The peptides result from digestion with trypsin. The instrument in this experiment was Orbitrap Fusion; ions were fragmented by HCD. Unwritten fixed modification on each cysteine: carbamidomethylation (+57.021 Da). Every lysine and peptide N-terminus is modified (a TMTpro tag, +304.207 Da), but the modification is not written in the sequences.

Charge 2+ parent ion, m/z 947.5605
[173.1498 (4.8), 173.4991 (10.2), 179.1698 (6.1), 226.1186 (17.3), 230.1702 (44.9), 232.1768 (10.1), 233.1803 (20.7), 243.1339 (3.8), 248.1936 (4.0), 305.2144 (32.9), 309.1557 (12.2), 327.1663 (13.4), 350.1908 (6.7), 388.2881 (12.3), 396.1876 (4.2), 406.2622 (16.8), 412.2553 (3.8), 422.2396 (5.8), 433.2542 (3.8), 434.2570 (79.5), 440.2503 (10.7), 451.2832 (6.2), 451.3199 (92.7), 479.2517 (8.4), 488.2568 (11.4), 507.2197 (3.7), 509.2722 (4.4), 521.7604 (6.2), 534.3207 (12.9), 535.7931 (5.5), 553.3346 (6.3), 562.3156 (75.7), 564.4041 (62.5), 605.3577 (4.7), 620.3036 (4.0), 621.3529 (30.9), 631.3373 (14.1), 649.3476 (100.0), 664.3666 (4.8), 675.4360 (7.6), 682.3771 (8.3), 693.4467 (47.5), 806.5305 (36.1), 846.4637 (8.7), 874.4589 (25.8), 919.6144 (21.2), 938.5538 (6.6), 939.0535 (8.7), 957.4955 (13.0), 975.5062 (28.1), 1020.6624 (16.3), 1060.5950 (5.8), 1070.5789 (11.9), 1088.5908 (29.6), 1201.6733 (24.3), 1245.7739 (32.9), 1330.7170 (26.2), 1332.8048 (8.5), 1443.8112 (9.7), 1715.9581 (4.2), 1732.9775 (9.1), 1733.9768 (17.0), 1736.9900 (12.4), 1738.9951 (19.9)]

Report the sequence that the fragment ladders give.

The precursor ion at m/z 947.5605 carries charge 2+, so its neutral mass is 1893.106 Da.

y ladder as read from the C-terminus, with water plus a proton (19.018) as the base:
y1 451.3199: +432.3021 = K(+304.21)
y2 564.4041: +113.0842 = L/I
y3 693.4467: +129.0426 = E
y4 806.5305: +113.0838 = L/I
y5 919.6144: +113.0839 = L/I
y6 1020.6624: +101.0480 = T
y8 1245.7739: +225.1115 = a gap that may be P + Q (this step gives no order)
y9 1332.8048: +87.0309 = S
Subtracting the last y ion from MH+: 561.31 = a gap that may be A + W, or C(+57.02) + P, or E + Q, after taking off the terminal +304.21 (this step gives no order)

b-ion series, N-terminus onward, starting at 1.007 (a proton):
b1 434.2570: +433.2497 = E with the terminal +304.21
b2 562.3156: +128.0586 = Q
b3 649.3476: +87.0320 = S
b5 874.4589: +225.1113 = a gap that may be P + Q (this step gives no order)
b6 975.5062: +101.0473 = T
b7 1088.5908: +113.0846 = L/I
b8 1201.6733: +113.0825 = L/I
b9 1330.7170: +129.0437 = E
b10 1443.8112: +113.0942 = L/I
What remains between the final b ion and the whole peptide (MH+, less water)? 432.29 = K(+304.21)

Putting the steps together: EQS[225.1113]TLLELK. This is not a full sequence. Leu and Ile weigh the same, so both are written L.

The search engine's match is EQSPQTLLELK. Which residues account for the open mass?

Gap 225.1113 -> PQ (225.111)
The whole peptide comes to 1893.107 Da, against 1893.106 measured.

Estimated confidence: 99%
Ions assigned:
- b3+, 649.3476
- y1+, 451.3199
- b1+, 434.2570
- b2+, 562.3156
- y2+, 564.4041
- y3+, 693.4467
- y4+, 806.5305
- y8+, 1245.7739
- intact tag, 305.2144
- a3+, 621.3529
- b7+, 1088.5908
- b6+, 975.5062
- b9+, 1330.7170
- b5+, 874.4589
- b8+, 1201.6733
- y5+, 919.6144
- int. PQ, 226.1186
- a1+, 406.2622
- y6+, 1020.6624
- b3-H2O+, 631.3373
- int. PQT, 327.1663
- b6-H2O+, 957.4955
- a2+, 534.3207
- int. PQT-H2O, 309.1557
- b7-H2O+, 1070.5789
- int. PQTL, 440.2503
- b10+, 1443.8112
- a5+, 846.4637
- prec-NH3++, 939.0535
- y9+, 1332.8048
- int. PQTLLE, 682.3771
- y3-H2O+, 675.4360
- prec-H2O++, 938.5538
- int. PQTLL, 553.3346
- a7+, 1060.5950
- int. LE, 243.1339